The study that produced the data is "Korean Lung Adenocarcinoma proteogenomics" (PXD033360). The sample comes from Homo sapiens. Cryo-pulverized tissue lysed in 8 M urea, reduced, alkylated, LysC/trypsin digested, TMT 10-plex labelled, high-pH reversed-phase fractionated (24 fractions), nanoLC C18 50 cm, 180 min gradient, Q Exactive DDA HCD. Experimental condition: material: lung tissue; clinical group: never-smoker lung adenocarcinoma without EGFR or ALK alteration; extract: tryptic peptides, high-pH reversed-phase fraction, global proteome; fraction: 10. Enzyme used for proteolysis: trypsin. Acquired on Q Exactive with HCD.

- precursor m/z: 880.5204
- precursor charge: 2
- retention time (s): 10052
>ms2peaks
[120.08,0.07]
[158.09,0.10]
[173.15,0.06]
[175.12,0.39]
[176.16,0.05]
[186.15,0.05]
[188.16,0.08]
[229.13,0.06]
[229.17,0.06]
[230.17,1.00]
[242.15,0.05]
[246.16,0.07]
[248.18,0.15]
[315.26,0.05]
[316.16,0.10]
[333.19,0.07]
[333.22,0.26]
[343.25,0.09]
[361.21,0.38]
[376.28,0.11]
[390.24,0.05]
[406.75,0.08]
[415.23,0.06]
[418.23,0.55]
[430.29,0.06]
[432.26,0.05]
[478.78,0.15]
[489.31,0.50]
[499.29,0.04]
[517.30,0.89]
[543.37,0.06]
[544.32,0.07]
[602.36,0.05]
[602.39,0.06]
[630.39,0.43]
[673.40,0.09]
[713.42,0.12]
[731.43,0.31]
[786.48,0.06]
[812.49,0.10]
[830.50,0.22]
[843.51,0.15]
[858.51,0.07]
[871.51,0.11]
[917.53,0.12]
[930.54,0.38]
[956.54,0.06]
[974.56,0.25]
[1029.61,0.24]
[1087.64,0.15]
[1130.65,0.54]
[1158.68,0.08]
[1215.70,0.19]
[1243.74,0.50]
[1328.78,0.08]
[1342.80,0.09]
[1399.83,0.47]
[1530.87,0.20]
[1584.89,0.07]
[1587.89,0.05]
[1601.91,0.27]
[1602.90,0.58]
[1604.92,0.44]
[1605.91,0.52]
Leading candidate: [TMT6plex]-MGVITVSGLAGLVSAR (prob. 99%)
Precursor error: +1.9 ppm | Cleavages seen: 15 of 15 | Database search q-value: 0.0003 | From protein: MICOS complex subunit MIC27 (APOOL, Q6UXV4) | Location: 115-130 | Order not shown by the fragments: none
Explained peaks: 175.12 y(1), 246.16 y(2), 333.19 y(3), 432.26 y(4), 602.36 y(6), 673.40 y(7), 786.48 y(8), 843.51 y(9), 930.54 y(10), 1029.61 y(11), 1130.65 y(12), 1243.74 y(13), 1342.80 y(14), 1399.83 y(15), 361.21 b(1), 418.23 b(2), 517.30 b(3), 630.39 b(4), 731.43 b(5), 830.50 b(6), 917.53 b(7), 974.56 b(8), 1087.64 b(9), 1158.68 b(10), 1215.70 b(11), 1328.78 b(12), 158.09 y(1)-NH3, 229.13 y(2)-NH3, 316.16 y(3)-NH3, 415.23 y(4)-NH3, 499.29 b(3)-H2O, 713.42 b(5)-H2O, 812.49 b(6)-H2O, 956.54 b(8)-H2O, 333.22 a(1), 390.24 a(2), 489.31 a(3), 602.39 a(4), 871.51 precursor-H2O^2, 242.15 int GLA, 230.17 intact tag